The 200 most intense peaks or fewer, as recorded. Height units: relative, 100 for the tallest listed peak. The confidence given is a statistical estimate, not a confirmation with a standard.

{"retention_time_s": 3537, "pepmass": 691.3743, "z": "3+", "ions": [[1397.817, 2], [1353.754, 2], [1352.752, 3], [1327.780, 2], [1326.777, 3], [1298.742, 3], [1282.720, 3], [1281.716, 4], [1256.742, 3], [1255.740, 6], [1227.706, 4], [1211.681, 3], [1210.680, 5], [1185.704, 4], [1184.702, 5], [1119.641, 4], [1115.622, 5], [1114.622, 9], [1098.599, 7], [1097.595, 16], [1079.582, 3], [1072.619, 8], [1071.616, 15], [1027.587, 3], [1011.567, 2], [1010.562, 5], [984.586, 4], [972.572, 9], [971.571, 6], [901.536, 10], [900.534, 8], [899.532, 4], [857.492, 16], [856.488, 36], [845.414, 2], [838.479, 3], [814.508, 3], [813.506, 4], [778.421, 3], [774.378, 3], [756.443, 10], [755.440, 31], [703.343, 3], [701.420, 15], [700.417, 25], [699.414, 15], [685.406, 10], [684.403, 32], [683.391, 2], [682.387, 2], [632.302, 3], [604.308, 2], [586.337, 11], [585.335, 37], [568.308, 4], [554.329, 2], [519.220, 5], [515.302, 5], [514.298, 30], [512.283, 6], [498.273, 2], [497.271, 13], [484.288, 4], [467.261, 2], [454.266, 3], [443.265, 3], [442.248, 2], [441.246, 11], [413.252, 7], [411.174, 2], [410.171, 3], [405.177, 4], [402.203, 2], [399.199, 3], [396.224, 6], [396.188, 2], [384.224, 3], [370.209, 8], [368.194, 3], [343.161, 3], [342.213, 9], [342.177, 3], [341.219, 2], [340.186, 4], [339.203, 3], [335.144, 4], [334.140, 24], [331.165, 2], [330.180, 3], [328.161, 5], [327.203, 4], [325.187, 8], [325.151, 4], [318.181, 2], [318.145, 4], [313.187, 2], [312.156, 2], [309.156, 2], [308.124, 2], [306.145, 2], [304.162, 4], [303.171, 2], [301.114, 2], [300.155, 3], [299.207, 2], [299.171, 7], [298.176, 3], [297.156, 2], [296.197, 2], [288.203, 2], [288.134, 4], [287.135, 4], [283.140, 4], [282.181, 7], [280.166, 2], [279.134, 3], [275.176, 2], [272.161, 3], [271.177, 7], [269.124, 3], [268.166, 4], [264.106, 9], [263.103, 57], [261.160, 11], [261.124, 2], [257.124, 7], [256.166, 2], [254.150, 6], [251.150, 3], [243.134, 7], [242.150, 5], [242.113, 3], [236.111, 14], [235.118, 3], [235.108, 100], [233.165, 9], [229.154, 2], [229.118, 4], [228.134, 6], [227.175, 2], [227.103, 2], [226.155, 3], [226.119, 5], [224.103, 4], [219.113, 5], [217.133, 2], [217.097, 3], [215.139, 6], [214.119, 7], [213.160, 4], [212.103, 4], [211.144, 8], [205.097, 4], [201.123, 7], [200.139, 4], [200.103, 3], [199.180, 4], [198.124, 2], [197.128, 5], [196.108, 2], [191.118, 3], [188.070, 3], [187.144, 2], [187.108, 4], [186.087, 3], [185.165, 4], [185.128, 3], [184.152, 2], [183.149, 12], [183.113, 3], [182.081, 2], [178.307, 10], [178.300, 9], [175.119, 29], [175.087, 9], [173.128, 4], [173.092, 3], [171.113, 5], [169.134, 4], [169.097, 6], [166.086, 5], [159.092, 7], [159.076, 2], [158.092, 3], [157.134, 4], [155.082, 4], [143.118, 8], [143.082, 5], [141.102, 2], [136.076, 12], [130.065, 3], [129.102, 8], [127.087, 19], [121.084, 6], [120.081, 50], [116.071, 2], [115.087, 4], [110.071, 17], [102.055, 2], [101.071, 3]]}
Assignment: not identified
Neutral mass: 2071.101 Da

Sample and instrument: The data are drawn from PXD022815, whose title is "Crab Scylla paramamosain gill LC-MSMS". Sample organism: Scylla paramamosain. The peptides result from digestion with trypsin. Tandem mass spectra were obtained on Orbitrap Fusion Lumos by means of HCD fragmentation.